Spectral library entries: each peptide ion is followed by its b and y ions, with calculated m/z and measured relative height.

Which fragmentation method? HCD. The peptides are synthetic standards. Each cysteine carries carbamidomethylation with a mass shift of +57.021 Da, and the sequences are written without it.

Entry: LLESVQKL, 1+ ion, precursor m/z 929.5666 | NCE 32
```text
227.175 = 100 [b2]
260.197 = 61 [y2]
356.218 = 57 [b3]
388.255 = 57 [y3]
443.250 = 72 [b4]
487.324 = 23 [y4]
542.318 = 33 [b5]
574.356 = 55 [y5]
670.377 = 27 [b6]
703.398 = 28 [y6]
798.472 = 15 [b7]
816.483 = 23 [y7]
```

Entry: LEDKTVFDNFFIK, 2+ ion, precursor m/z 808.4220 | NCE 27
```text
147.113 = 32 [y1]
243.134 = 22 [b2]
260.197 = 31 [y2]
358.161 = 27 [b3]
407.265 = 19 [y3]
486.256 = 30 [b4]
531.759 = 6 [b9(2+)]
554.334 = 10 [y4]
587.304 = 38 [b5]
605.293 = 10 [b10(2+)]
629.845 = 34 [y10(2+)]
668.377 = 54 [y5]
686.372 = 28 [b6]
687.359 = 100 [y11(2+)]
735.369 = 2 [b12(2+)]
751.880 = 20 [y12(2+)]
783.404 = 28 [y6]
833.440 = 9 [b7]
930.472 = 86 [y7]
948.467 = 16 [b8]
1029.540 = 63 [y8]
1062.510 = 8 [b9]
1130.588 = 100 [y9]
1209.579 = 15 [b10]
1258.683 = 8 [y10]
1356.647 = 17 [b11]
1373.710 = 15 [y11]
1469.731 = 9 [b12]
```

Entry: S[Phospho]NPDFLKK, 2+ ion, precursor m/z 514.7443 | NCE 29
```text
147.113 = 24 [y1]
275.208 = 7 [y2]
282.049 = 4 [b2]
374.224 = 64 [y6(2+)]
388.292 = 3 [y3]
431.245 = 4 [y7(2+)]
535.360 = 14 [y4]
650.387 = 16 [y5]
747.440 = 100 [y6]
861.483 = 3 [y7]
```

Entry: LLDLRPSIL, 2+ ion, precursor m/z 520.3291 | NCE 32
```text
132.102 = 8 [y1]
227.175 = 11 [b2]
245.186 = 2 [y2]
342.202 = 6 [b3]
398.240 = 2 [b7(2+)]
429.271 = 5 [y4]
585.372 = 7 [y5]
611.388 = 6 [b5]
698.456 = 33 [y6]
795.472 = 15 [b7]
813.483 = 100 [y7]
908.556 = 9 [b8]
926.567 = 21 [y8]
```

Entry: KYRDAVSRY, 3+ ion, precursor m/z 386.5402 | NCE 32
```text
182.081 = 2 [y1]
338.182 = 3 [y2]
410.719 = 2 [b7(2+)]
425.214 = 21 [y3]
433.728 = 74 [y7(2+)]
515.259 = 100 [y8(2+)]
524.283 = 7 [y4]
595.320 = 12 [y5]
710.347 = 11 [y6]
```

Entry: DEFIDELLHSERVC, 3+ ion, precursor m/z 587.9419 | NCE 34
```text
179.048 = 8 [y1]
245.077 = 100 [b2]
278.117 = 2 [y2]
392.145 = 13 [b3]
394.179 = 22 [y6(2+)]
434.218 = 4 [y3]
450.721 = 9 [y7(2+)]
505.229 = 7 [b4]
507.263 = 8 [y8(2+)]
563.261 = 7 [y4]
571.785 = 11 [y9(2+)]
629.298 = 49 [y10(2+)]
650.293 = 24 [y5]
685.840 = 32 [y11(2+)]
759.375 = 28 [y12(2+)]
787.352 = 28 [y6]
900.436 = 11 [y7]
1013.520 = 3 [y8]
```

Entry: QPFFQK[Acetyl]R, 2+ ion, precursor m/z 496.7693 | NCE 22
```text
175.119 = 21 [y1]
310.679 = 15 [y4(2+)]
345.224 = 49 [y2]
384.214 = 97 [y5(2+)]
432.740 = 12 [y6(2+)]
473.283 = 100 [y3]
520.255 = 6 [b4]
620.352 = 59 [y4]
648.314 = 3 [b5]
767.420 = 44 [y5]
864.473 = 2 [y6]
```

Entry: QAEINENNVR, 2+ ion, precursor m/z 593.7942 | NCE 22
```text
175.119 = 17 [y1]
200.103 = 28 [b2]
274.187 = 10 [y2]
329.146 = 25 [b3]
373.183 = 5 [y6(2+)]
388.230 = 10 [y3]
429.725 = 21 [y7(2+)]
442.230 = 11 [b4]
494.246 = 9 [y8(2+)]
502.273 = 30 [y4]
529.765 = 2 [y9(2+)]
556.273 = 4 [b5]
631.316 = 38 [y5]
685.315 = 2 [b6]
745.359 = 100 [y6]
858.443 = 28 [y7]
987.485 = 29 [y8]
1012.469 = 1 [b9]
1058.522 = 4 [y9]
```

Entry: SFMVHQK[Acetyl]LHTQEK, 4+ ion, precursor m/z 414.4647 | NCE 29
```text
147.113 = 20 [y1]
235.108 = 14 [b2]
276.155 = 8 [y2]
321.664 = 5 [y5(2+)]
366.148 = 1 [b3]
378.206 = 3 [y6(2+)]
397.547 = 70 [y9(3+)]
404.214 = 2 [y3]
430.570 = 26 [y10(3+)]
463.259 = 7 [y7(2+)]
474.250 = 43 [y11(3+)]
505.262 = 26 [y4]
523.273 = 24 [y12(3+)]
527.288 = 16 [y8(2+)]
595.817 = 100 [y9(2+)]
642.321 = 17 [y5]
645.352 = 33 [y10(2+)]
710.872 = 8 [y11(2+)]
755.405 = 9 [y6]
925.510 = 11 [y7]
1053.569 = 9 [y8]
```

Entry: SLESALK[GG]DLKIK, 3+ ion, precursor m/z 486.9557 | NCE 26
```text
147.113 = 3 [y1]
201.123 = 17 [b2]
260.197 = 1 [y2]
330.166 = 2 [b3]
429.774 = 1 [y6(2+)]
486.316 = 4 [y7(2+)]
521.835 = 3 [y8(2+)]
565.351 = 23 [y9(2+)]
616.403 = 3 [y5]
629.872 = 100 [y10(2+)]
686.414 = 4 [y11(2+)]
858.541 = 2 [y6]
971.625 = 1 [y7]
```

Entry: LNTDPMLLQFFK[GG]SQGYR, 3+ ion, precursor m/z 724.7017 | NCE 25
```text
175.119 = 5 [y1]
228.134 = 37 [b2]
329.182 = 7 [b3]
395.204 = 7 [y3]
444.209 = 14 [b4]
500.254 = 4 [y7(2+)]
523.262 = 4 [y4]
573.788 = 4 [y8(2+)]
610.294 = 13 [y5]
637.817 = 4 [y9(2+)]
694.359 = 11 [y10(2+)]
750.902 = 6 [y11(2+)]
785.386 = 4 [b7]
816.422 = 4 [y12(2+)]
852.432 = 11 [y6]
864.948 = 100 [y13(2+)]
922.462 = 21 [y14(2+)]
972.985 = 48 [y15(2+)]
999.501 = 12 [y7]
1030.007 = 23 [y16(2+)]
1146.569 = 12 [y8]
1274.628 = 11 [y9]
1387.712 = 9 [y10]
```

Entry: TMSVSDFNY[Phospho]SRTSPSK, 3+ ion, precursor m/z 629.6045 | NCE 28
```text
147.113 = 3 [y1]
233.095 = 13 [b2]
320.127 = 5 [b3]
331.198 = 5 [y3]
418.230 = 1 [y4]
560.245 = 2 [y9(2+)]
633.779 = 13 [y10(2+)]
691.293 = 9 [y11(2+)]
734.809 = 53 [y12(2+)]
762.410 = 3 [y7]
784.343 = 16 [y13(2+)]
827.859 = 100 [y14(2+)]
893.379 = 4 [y15(2+)]
1005.440 = 2 [y8]
1119.483 = 4 [y9]
1266.551 = 2 [y10]
1468.610 = 2 [y12]
```

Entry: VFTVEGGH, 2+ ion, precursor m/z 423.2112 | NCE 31
```text
156.077 = 97 [y1]
213.098 = 38 [y2]
247.144 = 37 [b2]
249.619 = 3 [y5(2+)]
270.120 = 81 [y3]
348.192 = 6 [b3]
373.677 = 2 [y7(2+)]
399.162 = 83 [y4]
498.231 = 49 [y5]
599.278 = 100 [y6]
746.347 = 27 [y7]
```